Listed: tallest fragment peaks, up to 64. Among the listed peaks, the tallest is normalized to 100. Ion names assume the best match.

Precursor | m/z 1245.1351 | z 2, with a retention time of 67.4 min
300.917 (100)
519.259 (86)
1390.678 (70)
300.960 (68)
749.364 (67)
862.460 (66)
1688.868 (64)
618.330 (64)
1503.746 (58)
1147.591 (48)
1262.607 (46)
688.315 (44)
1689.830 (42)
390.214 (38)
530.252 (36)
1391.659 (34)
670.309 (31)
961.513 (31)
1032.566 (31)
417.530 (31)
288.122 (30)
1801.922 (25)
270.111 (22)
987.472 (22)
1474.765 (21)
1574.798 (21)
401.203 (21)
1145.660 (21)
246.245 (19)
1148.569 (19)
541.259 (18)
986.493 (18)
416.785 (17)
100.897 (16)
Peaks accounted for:
ion	m/z
y3	390.214
y4	519.259
y5	618.330
y6	749.364
y7	862.460
y8	961.513
y10	1147.591
y11	1262.607
y12	1390.678
y13	1503.746
y14	1574.798
y15	1688.868
y16	1801.922
b3	288.122
b4	401.203
b5	530.252
b7	688.315
b10	986.493
b3-H2O	270.111
b7-H2O	670.309
ID: GTELESAINALQDGEVLMVENTR 99%
Mods: none
Precursor error: +17.7 ppm
Intensity explained: 66%
Cleavages seen: 16 of 22
Organism: Leuconostoc gasicomitatum
Observed mass: 2488.256 Da
Residues the ladder does not order: G1-E3, S6-A7, G14-E15, N21-R23

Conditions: Sample conditions: material: bacterial cells; medium: meat simulation medium; time: exponential growth phase. Proteolytic enzyme: trypsin. Mass spectrometer: Q Exactive HF-X. Fragmentation method: HCD.